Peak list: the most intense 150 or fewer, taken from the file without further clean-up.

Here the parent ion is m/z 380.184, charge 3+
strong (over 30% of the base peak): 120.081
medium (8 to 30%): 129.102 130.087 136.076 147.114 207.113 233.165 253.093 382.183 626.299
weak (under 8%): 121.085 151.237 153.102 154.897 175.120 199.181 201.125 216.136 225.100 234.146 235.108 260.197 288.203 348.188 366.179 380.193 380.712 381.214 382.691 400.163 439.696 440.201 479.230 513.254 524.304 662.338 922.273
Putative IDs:
- FIDHFMNSK 99%
Molecular formula: C52H75N13O14S; Monoisotopic mass: 1137.5277 Da; Share of listed intensity explained: 74%; Bond coverage: 7 of 8; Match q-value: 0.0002; Neutral mass: 1137.530 Da; Order taken from the database: F1-I2
Peaks accounted for:
* 120.081 = F immonium
* 129.102 = y1-H2O
* 147.114 = y1
* 626.299 = y5
* 130.087 = y1-NH3
* 382.183 = y6^2+
* 253.093 = int DH
* 233.165 = a2
* 439.696 = y7^2+
* 121.085 = F immonium M+1
* 479.230 = y4
* 234.146 = y2
* 348.188 = y3
* 400.163 = int DHF
* 366.179 = int IDH
* 216.136 = y2-H2O
* 440.201 = y7^2+ M+1
* 225.100 = int DH-CO

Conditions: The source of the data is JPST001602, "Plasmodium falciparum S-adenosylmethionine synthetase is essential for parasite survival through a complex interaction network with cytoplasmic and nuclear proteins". Experimental condition: organism: Plasmodium falciparum; strain: NF54; extract: streptavidin pull-down of biotinylated proteins; method: nanoLC-MS/MS Orbitrap Exploris 480 DDA positive mode. Enzyme used for proteolysis: trypsin. Which fragmentation method? HCD.